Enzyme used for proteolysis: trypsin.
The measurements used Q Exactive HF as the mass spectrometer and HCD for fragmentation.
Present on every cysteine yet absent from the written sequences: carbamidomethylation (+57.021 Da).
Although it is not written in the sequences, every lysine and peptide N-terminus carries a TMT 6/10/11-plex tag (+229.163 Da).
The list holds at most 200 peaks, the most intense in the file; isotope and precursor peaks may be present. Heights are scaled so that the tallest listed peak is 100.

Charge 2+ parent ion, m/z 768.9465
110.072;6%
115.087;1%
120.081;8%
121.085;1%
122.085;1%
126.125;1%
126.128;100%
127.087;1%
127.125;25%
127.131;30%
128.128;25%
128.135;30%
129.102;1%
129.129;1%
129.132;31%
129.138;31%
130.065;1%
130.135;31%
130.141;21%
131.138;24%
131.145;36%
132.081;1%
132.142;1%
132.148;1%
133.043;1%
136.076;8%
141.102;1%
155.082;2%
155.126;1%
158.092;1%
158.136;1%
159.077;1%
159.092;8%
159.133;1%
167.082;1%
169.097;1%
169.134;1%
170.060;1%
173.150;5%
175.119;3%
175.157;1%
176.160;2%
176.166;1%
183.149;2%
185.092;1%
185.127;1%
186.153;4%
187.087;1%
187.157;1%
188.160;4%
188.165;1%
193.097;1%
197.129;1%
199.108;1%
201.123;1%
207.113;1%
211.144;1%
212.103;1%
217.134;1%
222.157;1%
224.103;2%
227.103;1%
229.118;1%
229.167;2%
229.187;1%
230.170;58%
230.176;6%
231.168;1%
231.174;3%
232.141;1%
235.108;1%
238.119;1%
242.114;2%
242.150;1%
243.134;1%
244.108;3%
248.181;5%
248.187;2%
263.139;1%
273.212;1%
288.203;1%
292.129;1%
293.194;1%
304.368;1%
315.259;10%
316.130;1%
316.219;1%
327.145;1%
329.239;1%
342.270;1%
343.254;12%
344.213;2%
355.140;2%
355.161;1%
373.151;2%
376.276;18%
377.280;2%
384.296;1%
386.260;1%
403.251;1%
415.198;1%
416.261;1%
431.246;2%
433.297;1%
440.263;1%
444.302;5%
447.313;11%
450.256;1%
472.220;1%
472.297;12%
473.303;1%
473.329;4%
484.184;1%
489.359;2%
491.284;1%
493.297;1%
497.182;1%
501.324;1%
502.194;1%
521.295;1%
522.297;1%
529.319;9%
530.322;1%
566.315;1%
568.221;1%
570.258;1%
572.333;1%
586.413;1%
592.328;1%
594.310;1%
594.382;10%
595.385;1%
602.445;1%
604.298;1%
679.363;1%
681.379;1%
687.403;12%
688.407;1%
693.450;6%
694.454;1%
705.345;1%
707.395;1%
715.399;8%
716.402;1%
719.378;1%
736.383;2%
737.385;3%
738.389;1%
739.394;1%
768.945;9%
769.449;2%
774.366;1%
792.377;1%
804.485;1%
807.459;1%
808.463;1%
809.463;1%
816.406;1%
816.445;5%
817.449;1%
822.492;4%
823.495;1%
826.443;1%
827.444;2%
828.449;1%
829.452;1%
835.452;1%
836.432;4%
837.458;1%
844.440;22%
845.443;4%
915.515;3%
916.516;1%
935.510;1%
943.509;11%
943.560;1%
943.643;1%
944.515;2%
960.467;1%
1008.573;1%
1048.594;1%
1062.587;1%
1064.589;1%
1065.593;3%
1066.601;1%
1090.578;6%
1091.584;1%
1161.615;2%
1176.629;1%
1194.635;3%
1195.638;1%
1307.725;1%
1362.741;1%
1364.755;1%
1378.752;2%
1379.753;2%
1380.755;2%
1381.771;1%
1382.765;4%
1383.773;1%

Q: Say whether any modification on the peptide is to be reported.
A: No, there is none to report.

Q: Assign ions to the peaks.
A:
- y1 +K, 376.276
- y2 +A, 447.313
- y3 +F, 594.382
- y4 +V, 693.450
- y5 +E, 822.492
- y6 +W, 1008.573
- y7 +G, 1065.593
- y8 +E, 1194.635
- b1 +L, 343.254
- b2 +E, 472.297
- b3 +G, 529.319
- b4 +W, 715.399
- b5 +E, 844.440
- b6 +V, 943.509
- b7 +F, 1090.578
- b8 +A, 1161.615
- y5-H2O, 804.485
- y8-H2O, 1176.629
- a1, 315.259
- a2, 444.302
- a3, 501.324
- a4, 687.403
- a5, 816.445
- a6, 915.515
- a7, 1062.587
- precursor²⁺, 768.945
- EV-CO internal, 201.123
- EV internal, 229.118
- GW internal, 244.108
- WE internal, 316.130
- EGW-H2O internal, 355.140
- EGW internal, 373.151
- WEV internal, 415.198
- GWEV internal, 472.220
- EGWE internal, 502.194
- Imm-F, 120.081
- Imm-W, 159.092
- intact tag, 230.170
- tag reporter, 126.125
- tag reporter, 126.128
- tag reporter, 127.125
- tag reporter, 127.131
- tag reporter, 128.128
- tag reporter, 128.135
- tag reporter, 129.129
- tag reporter, 129.132
- tag reporter, 129.138
- tag reporter, 130.135
- tag reporter, 130.141
- tag reporter, 131.138
- tag reporter, 131.145
- Imm-F+i, 121.085
- tag reporter+i, 132.142
- tag reporter+i, 132.148
- intact tag+i, 231.174
- y1+i, 377.280
- b2+i, 473.303
- b3+i, 530.322
- y3+i, 595.385
- a4+i, 688.407
- y4+i, 694.454
- b4+i, 716.402
- precursor²⁺+i, 769.449
- a5+i, 817.449
- y5+i, 823.495
- b5+i, 845.443
- a6+i, 916.516
- b6+i, 944.515
- y7+i, 1066.601
- b7+i, 1091.584
- y8+i, 1195.638

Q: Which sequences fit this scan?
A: LEGWEVFAK [0.99]

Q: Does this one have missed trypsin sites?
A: It has none.

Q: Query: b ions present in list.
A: b1, b2, b3, b4, b5, b6, b7 and b8.

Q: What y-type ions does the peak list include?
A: y1, y2, y3, y4, y5, y6, y7 and y8.

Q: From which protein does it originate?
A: NADH dehydrogenase [ubiquinone] 1 alpha subcomplex subunit 11 (NDUFA11, Q86Y39), residues 130 to 138.